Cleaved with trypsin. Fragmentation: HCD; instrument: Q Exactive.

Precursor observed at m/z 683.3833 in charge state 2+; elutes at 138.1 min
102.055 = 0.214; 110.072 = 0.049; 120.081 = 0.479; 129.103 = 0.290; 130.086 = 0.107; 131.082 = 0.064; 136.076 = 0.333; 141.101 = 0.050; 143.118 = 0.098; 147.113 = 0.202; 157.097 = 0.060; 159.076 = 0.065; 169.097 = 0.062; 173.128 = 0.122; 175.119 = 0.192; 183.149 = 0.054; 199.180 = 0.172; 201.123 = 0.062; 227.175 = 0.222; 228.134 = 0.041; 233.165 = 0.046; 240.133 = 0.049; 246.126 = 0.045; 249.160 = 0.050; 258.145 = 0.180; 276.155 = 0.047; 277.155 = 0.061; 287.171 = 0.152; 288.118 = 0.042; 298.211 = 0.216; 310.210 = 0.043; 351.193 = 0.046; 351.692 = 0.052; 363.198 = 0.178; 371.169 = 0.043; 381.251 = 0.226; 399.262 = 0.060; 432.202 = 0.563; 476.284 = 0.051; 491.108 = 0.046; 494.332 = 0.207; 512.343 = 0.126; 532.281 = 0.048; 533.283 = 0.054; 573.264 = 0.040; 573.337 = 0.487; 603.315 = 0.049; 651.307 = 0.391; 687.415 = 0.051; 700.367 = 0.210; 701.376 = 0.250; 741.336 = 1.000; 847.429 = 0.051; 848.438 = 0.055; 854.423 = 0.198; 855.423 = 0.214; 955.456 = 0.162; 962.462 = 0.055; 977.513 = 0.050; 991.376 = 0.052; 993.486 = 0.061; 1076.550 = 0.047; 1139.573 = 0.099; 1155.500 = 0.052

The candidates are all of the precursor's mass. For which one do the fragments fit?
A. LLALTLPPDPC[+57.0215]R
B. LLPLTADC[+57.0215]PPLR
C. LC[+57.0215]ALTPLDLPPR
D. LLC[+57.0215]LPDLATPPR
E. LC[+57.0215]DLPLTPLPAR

A: LLALTLPPDPC[+57.0215]R.

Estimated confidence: 0.99
Assignments:
175.119 → y1
199.180 → a2
227.175 → b2
298.211 → b3
371.169 → y6(2+)
399.262 → internal-LALT
432.202 → y3
494.332 → b5-18
512.343 → b5
741.336 → y6
854.423 → y7
855.423 → y7 iso1
955.456 → y8
1139.573 → y10